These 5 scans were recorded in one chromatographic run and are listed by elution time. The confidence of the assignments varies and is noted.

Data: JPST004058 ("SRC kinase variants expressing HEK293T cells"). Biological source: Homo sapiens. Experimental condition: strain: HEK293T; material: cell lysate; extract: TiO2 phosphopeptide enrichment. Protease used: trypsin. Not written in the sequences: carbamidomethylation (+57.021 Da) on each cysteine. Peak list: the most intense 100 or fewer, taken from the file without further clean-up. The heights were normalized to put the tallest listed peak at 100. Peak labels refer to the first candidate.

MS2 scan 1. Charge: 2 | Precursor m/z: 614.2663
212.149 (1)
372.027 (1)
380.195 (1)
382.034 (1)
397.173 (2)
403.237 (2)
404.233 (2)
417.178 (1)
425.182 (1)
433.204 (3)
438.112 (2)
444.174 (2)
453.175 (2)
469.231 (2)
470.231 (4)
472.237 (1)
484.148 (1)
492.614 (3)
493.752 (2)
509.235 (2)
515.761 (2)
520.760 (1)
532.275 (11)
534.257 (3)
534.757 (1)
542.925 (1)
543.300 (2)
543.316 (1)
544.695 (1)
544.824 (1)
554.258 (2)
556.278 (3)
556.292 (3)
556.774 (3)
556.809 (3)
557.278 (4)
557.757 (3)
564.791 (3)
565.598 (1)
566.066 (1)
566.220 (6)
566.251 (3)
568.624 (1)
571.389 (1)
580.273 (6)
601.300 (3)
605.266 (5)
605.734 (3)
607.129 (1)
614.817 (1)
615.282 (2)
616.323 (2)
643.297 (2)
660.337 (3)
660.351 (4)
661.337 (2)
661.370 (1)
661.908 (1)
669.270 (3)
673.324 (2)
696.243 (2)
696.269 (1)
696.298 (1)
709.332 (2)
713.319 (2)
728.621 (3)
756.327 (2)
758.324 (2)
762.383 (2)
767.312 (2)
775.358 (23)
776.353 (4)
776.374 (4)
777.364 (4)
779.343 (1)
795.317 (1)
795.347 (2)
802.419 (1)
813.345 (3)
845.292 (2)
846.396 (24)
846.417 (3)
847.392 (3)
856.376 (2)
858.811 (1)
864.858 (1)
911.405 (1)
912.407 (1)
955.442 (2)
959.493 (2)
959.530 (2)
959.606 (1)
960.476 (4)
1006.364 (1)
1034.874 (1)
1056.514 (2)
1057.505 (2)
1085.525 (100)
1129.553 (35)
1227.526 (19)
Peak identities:
403.24,y3+ +EVR
532.28,y4+ +E
660.34,y5+ +Q
775.36,y6+ +D
846.40,y7+ +A
959.49,y8+ +L
453.18,b4+
696.27,b6+ +DQ
643.30,y5-NH3+
758.32,y6-NH3+
470.23,b5-H3PO4+
856.38,b8-H3PO4+
955.44,b9-H3PO4+
425.18,a4+
605.27,prec-H2O++
1227.53,prec+
444.17,int. ADQE
661.34,y5+ 13C
847.39,y7+ 13C
Proposed sequence: TS[Phospho]LADQEEVR (prob. 65%); else T[Phospho]SLADQEEVR (prob. 35%)
The fragments leave the site open.

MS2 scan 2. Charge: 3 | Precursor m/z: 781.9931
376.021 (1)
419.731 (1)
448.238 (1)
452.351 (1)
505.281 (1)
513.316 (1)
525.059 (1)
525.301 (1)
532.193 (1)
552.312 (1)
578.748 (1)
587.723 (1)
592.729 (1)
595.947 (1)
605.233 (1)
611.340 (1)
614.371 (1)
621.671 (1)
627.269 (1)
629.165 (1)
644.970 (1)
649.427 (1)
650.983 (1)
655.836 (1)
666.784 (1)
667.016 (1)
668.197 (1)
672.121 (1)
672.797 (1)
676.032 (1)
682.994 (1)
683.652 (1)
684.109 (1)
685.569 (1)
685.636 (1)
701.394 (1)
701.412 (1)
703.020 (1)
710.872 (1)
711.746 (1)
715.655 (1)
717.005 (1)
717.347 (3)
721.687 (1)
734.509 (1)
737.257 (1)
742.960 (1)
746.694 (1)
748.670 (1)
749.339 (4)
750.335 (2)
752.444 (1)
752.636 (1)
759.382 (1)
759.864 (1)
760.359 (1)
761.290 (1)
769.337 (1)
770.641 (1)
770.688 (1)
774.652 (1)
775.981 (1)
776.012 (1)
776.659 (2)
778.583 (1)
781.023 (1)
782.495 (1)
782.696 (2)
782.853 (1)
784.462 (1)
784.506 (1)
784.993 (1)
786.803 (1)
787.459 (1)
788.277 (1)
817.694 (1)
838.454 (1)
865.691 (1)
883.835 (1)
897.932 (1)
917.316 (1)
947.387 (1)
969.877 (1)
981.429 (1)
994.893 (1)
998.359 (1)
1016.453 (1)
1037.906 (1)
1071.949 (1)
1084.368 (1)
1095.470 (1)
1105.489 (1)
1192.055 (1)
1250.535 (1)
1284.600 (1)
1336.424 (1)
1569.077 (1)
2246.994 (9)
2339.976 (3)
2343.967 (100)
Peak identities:
513.32,y4+
614.37,y5+ +T
701.39,y6+ +S
838.45,y7+ +H
419.73,y7++
448.24,y8++ +G
1336.42,b11+
749.34,prec-H3PO4+++
775.98,prec-H2O+++
2343.97,prec+
Proposed sequence: TNSS[Phospho]DSERS[Phospho]PDLGHSTQIPR (prob. 15%); else TNS[Phospho]SDSERS[Phospho]PDLGHSTQIPR (prob. 10%); else T[Phospho]NSSDSERS[Phospho]PDLGHSTQIPR (prob. 10%); else TNSSDS[Phospho]ERS[Phospho]PDLGHSTQIPR (prob. 5%)
The fragments leave the site open.

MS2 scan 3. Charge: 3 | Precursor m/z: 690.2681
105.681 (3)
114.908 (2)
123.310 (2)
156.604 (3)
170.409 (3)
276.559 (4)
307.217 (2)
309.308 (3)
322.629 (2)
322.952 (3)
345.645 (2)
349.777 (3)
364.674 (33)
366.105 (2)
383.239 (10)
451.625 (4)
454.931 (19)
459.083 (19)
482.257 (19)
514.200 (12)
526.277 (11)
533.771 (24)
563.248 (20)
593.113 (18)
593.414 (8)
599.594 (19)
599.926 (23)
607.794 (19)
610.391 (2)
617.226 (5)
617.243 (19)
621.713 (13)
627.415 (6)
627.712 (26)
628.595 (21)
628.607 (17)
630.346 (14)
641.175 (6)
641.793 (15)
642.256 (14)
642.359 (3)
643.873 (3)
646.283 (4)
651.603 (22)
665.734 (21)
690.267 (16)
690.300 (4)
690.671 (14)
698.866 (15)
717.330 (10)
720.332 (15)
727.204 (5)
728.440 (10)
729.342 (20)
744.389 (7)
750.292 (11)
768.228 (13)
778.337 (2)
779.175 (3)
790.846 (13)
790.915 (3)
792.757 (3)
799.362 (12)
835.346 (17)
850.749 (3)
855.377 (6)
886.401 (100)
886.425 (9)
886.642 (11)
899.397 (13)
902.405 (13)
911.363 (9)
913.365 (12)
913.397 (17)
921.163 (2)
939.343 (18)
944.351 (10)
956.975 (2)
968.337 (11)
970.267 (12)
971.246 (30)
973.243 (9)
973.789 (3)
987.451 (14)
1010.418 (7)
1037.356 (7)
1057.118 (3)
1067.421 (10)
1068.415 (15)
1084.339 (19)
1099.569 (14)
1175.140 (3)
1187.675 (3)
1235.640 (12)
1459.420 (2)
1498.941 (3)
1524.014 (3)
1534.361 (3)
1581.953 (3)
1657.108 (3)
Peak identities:
526.28,y4+
364.67,y6++ +SD
799.36,y7+ +A
886.40,y8+ +S
790.85,y14++
971.25,b8+
1084.34,b9+ +L
855.38,y15-H2O++
902.41,y17-H3PO4++
690.27,prec+++
Proposed sequence: S[Phospho]SSM[Oxidation]SS[Phospho]IDLVSASDDVHR (prob. 25%); else S[Phospho]SSM[Oxidation]S[Phospho]SIDLVSASDDVHR (prob. 20%); else S[Phospho]S[Phospho]SM[Oxidation]SSIDLVSASDDVHR (prob. 10%); else S[Phospho]SS[Phospho]M[Oxidation]SSIDLVSASDDVHR (prob. 5%)
The fragments leave the site open.

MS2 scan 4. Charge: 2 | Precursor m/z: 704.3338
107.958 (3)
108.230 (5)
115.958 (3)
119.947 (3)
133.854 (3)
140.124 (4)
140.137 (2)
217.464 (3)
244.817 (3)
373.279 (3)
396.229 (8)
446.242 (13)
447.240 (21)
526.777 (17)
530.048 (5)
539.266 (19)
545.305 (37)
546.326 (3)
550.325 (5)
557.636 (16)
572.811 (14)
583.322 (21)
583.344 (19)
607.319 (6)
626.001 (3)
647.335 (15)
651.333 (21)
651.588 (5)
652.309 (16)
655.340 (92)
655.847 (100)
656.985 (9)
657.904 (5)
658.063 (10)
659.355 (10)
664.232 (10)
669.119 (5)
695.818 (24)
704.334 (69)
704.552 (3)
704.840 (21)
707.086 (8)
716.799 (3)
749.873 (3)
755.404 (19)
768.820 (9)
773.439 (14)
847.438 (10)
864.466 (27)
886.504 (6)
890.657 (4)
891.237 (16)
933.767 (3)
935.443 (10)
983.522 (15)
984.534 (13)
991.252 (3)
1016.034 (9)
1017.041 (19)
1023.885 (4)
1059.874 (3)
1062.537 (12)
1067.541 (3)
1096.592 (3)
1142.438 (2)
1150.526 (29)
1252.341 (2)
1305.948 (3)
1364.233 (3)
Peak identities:
446.24,y4+
545.31,y5+ +V
659.36,y6+ +N
983.52,y9+ +PNL
1150.53,y10+ +S[Phospho]
755.40,y7-NH3+
526.78,y10-H3PO4++
583.32,y11-H3PO4++
652.31,y12-NH3++
651.33,b7-H3PO4+
864.47,b9-H3PO4+
655.34,prec-H3PO4++
695.82,prec-NH3++
704.33,prec++
655.85,prec-H3PO4++ 13C
704.84,prec++ 13C
984.53,y9+ 13C
Proposed sequence: SGIS[Phospho]PNLNVVDGR (prob. 99%)
PTMs: phosphorylation on S4; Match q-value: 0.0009

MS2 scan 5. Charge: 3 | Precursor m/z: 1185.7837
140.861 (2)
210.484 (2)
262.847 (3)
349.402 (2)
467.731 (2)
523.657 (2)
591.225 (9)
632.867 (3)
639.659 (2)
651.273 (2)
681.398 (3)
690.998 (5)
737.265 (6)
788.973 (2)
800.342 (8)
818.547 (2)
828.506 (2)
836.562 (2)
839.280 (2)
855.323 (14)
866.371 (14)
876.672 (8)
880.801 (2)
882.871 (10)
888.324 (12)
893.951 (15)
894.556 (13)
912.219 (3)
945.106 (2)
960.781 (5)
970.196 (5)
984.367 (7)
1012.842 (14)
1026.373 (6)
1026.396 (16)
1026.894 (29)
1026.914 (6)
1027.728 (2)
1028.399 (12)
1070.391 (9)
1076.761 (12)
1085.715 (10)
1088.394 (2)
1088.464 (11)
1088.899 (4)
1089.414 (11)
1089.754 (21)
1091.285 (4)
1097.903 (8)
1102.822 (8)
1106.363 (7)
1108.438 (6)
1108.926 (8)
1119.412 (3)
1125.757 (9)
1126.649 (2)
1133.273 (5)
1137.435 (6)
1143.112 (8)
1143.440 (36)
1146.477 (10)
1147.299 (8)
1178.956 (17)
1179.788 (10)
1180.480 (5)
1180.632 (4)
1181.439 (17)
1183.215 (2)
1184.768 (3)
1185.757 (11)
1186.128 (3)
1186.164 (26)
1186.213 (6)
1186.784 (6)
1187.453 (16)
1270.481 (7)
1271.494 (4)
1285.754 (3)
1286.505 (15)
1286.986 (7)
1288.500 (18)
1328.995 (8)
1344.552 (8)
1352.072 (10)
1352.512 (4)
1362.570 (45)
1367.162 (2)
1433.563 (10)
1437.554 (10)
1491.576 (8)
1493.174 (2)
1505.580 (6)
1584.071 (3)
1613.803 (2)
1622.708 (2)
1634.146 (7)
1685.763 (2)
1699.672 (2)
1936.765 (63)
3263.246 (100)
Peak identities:
1362.57,y12+
1936.77,y16+
1026.40,y17++ +D
1143.44,y19++ +AY
1178.96,y20++ +A
1286.99,y22++ +SE
3263.25,y28+
1070.39,b9+
1270.48,b11+ +EA
1344.55,y12-H2O+
1181.44,b10-H2O+
1179.79,prec-H2O+++
1026.89,y17++ 13C
1271.49,b11+ 13C
Proposed sequence: [Acetyl]-SYPADDYESEAAYDPYAY[Phospho]PSDYDMHTGDPK (prob. 50%); else [Acetyl]-SYPADDYESEAAYDPY[Phospho]AYPSDYDMHTGDPK (prob. 40%)
The fragments leave the site open.